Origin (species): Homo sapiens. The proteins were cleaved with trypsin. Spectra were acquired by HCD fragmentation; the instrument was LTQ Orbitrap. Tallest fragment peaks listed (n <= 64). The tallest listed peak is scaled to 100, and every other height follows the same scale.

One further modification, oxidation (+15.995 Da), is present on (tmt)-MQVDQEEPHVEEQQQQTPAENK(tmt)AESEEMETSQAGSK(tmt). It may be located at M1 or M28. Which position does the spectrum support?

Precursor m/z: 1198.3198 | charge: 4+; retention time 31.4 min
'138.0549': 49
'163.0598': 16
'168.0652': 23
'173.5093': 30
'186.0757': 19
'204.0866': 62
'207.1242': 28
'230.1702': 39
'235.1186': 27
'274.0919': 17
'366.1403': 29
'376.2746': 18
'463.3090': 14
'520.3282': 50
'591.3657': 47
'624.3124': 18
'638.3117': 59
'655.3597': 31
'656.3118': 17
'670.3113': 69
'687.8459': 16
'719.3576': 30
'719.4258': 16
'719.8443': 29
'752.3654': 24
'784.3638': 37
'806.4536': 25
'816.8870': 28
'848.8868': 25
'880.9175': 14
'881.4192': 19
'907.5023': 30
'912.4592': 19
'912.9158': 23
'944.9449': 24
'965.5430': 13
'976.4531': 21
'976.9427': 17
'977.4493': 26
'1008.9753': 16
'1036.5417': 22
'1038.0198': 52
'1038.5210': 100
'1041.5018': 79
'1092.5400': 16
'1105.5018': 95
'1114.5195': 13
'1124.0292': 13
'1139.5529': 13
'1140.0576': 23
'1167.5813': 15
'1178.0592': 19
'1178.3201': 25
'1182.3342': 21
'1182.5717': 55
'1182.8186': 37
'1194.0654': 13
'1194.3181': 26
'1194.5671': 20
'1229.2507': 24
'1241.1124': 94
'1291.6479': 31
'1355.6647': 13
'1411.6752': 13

The residue carrying it is M1: (tmt)-M(ox)QVDQEEPHVEEQQQQTPAENK(tmt)AESEEMETSQAGSK(tmt). Evidence: b9++ at 670.3113, b7 at 1105.5018 and y19++ at 1241.1124. Fits M1. Does not fit M28.

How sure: 0.99
Fragment assignments: 230.1702 cleaved tag; 376.2746 y1; 463.3090 y2; 520.3282 y3; 591.3657 y4; 655.3597 b4-CH4SO; 670.3113 b9++; 719.3576 b4; 719.4258 y5; 719.8443 b10++; 784.3638 b11++; 806.4536 y6; 848.8868 b12++; 907.5023 y7; 912.4592 b6-CH4SO; 912.9158 b13++; 976.4531 b6; 976.9427 b14++; 977.4493 b14++ iso1; 1036.5417 y8; 1041.5018 b7-CH4SO; 1092.5400 y16++; 1105.5018 b7; 1167.5813 y9; 1194.0654 prec-NH3++++; 1194.3181 prec-NH3++++ iso1; 1194.5671 prec-NH3++++ iso2; 1229.2507 y29+++; 1241.1124 y19++; 1291.6479 y20++; 1355.6647 y21++